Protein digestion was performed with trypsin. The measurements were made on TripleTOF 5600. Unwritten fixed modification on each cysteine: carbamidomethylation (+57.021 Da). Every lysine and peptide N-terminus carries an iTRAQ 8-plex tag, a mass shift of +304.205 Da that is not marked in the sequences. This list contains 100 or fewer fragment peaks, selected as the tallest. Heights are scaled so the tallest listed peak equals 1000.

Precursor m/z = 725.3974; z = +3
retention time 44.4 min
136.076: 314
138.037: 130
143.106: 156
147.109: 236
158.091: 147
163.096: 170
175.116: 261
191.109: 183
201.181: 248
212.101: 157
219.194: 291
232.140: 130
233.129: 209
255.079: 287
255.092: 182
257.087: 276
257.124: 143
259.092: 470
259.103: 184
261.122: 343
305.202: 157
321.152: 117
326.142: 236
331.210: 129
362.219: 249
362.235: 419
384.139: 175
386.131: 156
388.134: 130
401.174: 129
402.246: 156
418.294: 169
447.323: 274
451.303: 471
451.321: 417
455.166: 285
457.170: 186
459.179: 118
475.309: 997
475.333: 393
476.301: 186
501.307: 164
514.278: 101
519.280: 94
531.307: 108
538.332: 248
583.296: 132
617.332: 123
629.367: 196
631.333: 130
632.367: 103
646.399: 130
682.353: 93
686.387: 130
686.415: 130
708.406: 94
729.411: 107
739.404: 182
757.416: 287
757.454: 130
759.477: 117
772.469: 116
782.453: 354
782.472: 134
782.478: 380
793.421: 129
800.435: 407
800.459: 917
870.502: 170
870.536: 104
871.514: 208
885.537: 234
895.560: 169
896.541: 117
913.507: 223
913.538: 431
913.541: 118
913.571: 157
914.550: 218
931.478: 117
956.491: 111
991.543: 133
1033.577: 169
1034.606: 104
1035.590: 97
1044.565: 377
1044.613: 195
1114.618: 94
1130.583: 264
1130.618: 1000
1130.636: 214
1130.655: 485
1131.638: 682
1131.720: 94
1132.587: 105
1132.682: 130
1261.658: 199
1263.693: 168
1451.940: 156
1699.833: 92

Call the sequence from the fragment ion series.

Precursor at m/z 725.3974 and 3+, hence neutral mass 2173.170 Da.

y series, C-terminal residue first, counted from water plus a proton (19.018):
y1 175.116: +156.098 = R
y2 232.140: +57.024 = G
y3 331.210: +99.070 = V
y4 402.246: +71.036 = A
y5 501.307: +99.061 = V
y6 629.367: +128.060 = Q
y8 870.502: +241.135 = a gap that fits L/I + Q (order open)
y9 1033.577: +163.075 = Y
y10 1130.636: +97.059 = P
y11 1261.658: +131.022 = M
Step from the last y ion to MH+: 912.52 = a gap of unknown composition

b ladder (N-terminus first), start = proton (1.007):
b1 362.235: +361.228 = G with the terminal +304.21
b2 475.309: +113.074 = L/I
b4 686.415: +211.106 = a gap that fits N + P (order open)
b5 800.459: +114.044 = N
b6 913.541: +113.082 = L/I
b7 1044.565: +131.024 = M

Sequence with mass gaps: GL<211.106>NLMPY<241.135>QVAVGR. L stands for leucine or isoleucine, which have the same mass.

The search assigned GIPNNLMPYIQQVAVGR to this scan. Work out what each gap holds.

211.106: PN, 211.096 by calculation
241.135: IQ, 241.143 by calculation
The peptide's calculated mass is 2173.198 Da.

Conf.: 99%
Peak labels: 175.12 y1+, 232.14 y2+, 331.21 y3+, 402.25 y4+, 501.31 y5+, 629.37 y6+, 870.50 y8+, 1033.58 y9+, 1130.64 y10+, 1261.66 y11+, 631.33 y11++, 362.24 b1+, 475.31 b2+, 686.42 b4+, 800.46 b5+, 913.54 b6+, 1044.57 b7+, 158.09 y1-NH3+, 793.42 y14-NH3++, 782.45 b5-H2O+, 447.32 a2+, 136.08 imm(Y)